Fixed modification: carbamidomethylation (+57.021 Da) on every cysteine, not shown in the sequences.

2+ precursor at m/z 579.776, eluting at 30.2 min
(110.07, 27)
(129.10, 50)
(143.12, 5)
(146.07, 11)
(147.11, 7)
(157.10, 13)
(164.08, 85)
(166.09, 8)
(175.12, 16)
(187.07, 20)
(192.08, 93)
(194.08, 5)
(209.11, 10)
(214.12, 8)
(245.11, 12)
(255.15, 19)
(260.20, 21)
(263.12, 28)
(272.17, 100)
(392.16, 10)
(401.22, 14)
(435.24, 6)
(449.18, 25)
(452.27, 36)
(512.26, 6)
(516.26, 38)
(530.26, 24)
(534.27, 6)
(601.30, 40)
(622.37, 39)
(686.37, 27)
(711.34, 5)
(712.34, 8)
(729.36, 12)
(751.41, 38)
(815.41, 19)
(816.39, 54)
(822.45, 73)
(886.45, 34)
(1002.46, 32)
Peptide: GVGESQAEEPR [secure]
Mods: none | Backbone bonds with an ion: 9 of 10 | Protein: Follistatin-related protein 4 (FSTL4, Q6MZW2) | Organism: Homo sapiens
Ions assigned: 175.12 -> y1, 272.17 -> y2, 401.22 -> y3, 530.26 -> y4, 601.30 -> y5, 729.36 -> y6, 816.39 -> y7, 1002.46 -> y9, 157.10 -> b2, 214.12 -> b3, 255.15 -> y2-NH3, 512.26 -> y4-H2O, 711.34 -> y6-H2O, 129.10 -> a2

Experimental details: Organism of origin: Homo sapiens. Fragmentation type: HCD.